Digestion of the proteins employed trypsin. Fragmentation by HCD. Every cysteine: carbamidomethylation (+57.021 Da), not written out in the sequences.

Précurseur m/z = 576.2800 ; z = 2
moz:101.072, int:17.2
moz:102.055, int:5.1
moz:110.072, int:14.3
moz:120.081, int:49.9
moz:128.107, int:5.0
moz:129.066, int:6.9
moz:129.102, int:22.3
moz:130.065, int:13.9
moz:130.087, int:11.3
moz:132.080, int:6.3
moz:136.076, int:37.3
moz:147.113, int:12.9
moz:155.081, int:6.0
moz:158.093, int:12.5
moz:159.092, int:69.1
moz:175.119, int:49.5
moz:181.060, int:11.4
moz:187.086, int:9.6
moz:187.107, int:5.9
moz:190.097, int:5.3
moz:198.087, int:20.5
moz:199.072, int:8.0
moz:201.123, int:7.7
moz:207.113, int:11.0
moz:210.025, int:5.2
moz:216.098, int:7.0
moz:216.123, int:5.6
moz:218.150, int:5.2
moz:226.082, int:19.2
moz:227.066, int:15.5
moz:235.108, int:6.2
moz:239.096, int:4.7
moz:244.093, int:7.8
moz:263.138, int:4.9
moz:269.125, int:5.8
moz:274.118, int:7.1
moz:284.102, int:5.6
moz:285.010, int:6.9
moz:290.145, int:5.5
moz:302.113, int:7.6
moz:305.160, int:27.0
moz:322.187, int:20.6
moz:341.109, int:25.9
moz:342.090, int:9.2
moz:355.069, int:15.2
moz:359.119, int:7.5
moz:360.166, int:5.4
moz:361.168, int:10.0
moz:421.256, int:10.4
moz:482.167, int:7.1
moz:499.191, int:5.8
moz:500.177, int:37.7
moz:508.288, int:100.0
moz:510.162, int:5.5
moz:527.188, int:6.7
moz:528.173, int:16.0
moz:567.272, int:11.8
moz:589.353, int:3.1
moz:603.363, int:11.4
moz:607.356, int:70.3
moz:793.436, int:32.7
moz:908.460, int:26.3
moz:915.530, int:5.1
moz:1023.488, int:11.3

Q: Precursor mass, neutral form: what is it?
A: Neutral mass: 1150.545 Da; formula: (m/z − 1.00728) × 2.

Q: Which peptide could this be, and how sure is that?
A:
1. QDDWVSVFR: secure, 99%

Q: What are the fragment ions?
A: 101.072 -> a(1) | 120.081 -> F immonium | 158.093 -> y(1)-17 | 159.092 -> W immonium | 175.119 -> y(1) | 187.107 -> internal VS | 216.098 -> a(2) | 226.082 -> b(2)-18 | 227.066 -> b(2)-17 | 244.093 -> b(2) | 274.118 -> internal DW-28 | 302.113 -> internal DW | 305.160 -> y(2)-17 | 322.187 -> y(2) | 341.109 -> b(3)-18 | 342.090 -> b(3)-17 | 359.119 -> b(3) | 421.256 -> y(3) | 508.288 -> y(4) | 527.188 -> b(4)-18 | 528.173 -> b(4)-17 | 567.272 -> prec-18^2+ | 607.356 -> y(5) | 793.436 -> y(6) | 908.460 -> y(7) | 1023.488 -> y(8)